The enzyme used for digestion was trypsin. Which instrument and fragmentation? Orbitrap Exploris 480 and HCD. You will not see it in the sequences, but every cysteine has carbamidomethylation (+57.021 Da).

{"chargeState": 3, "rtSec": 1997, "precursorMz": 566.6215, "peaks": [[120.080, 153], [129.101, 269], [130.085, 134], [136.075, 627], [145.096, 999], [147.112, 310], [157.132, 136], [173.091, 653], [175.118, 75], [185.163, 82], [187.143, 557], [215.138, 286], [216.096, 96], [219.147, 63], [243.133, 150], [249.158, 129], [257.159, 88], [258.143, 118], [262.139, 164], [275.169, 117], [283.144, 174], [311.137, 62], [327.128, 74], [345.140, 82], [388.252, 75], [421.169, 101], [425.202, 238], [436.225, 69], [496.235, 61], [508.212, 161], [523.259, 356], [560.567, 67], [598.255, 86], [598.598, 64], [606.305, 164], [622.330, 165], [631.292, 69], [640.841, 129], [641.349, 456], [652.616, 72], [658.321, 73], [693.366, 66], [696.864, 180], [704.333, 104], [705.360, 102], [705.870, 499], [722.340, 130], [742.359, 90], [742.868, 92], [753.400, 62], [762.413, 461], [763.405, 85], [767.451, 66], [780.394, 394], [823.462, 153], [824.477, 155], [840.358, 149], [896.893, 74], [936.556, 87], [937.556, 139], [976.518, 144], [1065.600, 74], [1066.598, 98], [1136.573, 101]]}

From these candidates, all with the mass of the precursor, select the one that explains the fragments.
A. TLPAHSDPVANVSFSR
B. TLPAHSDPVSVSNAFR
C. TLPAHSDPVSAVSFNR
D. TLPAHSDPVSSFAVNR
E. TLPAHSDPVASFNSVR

The answer is C. b and y ions matched in the spectrum: 7 for A, 8 for B, 13 for C, 9 for D and 8 for E.

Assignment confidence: 0.90
Ion assignments: 120.080 -> immonium F, 175.118 -> y1, 187.143 -> a2, 215.138 -> b2, 258.143 -> int VSA, 262.139 -> y4^2, 436.225 -> y3, 508.212 -> int PAHSD, 523.259 -> y4, 622.330 -> y5, 658.321 -> y12^2, 693.366 -> y6, 704.333 -> b7-18, 705.360 -> b14^2, 722.340 -> b7, 742.359 -> y14^2, 780.394 -> y7, 976.518 -> y9